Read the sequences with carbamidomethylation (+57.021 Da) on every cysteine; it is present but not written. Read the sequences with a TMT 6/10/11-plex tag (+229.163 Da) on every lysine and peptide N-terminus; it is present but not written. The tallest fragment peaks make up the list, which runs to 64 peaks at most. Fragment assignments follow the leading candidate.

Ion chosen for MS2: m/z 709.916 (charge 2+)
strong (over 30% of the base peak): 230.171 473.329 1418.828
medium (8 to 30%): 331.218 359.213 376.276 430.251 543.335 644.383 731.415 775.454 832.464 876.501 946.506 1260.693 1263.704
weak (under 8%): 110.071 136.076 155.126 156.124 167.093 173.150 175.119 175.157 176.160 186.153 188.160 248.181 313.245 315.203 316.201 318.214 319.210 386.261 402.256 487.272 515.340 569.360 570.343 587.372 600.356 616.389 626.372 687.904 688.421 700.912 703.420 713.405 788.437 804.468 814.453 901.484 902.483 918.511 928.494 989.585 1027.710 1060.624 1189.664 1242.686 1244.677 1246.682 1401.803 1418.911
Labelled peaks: 376.276 y1, 473.329 y2, 587.372 y3, 688.421 y4, 775.454 y5, 876.501 y6, 989.585 y7, 1060.624 y8, 359.213 b1, 430.251 b2, 543.335 b3, 644.383 b4, 731.415 b5, 832.464 b6, 946.506 b7, 569.360 y3-18, 570.343 y3-17, 626.372 b4-18, 713.405 b5-18, 814.453 b6-18, 928.494 b7-18, 331.218 a1, 402.256 a2, 515.340 a3, 616.389 a4, 703.420 a5, 804.468 a6, 918.511 a7, 700.912 p-18^2, 1418.828 p, 230.171 whole tag
Suggested sequence: EALTSTNPK
Certainty: high
Lower-ranked matches: none close
PTMs: only the fixed ones; Calculated mass: 1417.8182 Da; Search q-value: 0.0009; Observed mass: 1417.817 Da; Stretches of unproven order: none

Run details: Organism of origin: Homo sapiens. Sample conditions: strain: iPSC line with NKX2-1 GFP and SFTPC tdTomato reporters; material: iPSC-derived alveolar epithelial type 2 cells; genotype: doxycycline-inducible KRAS G12D in AAVS1; extract: whole proteome; tmt mix: doxycycline vs vehicle. enzyme=trypsin. Instrument of acquisition: Q Exactive HF-X. Where isotope peaks gave a fragment's charge, it was converted to its singly charged m/z.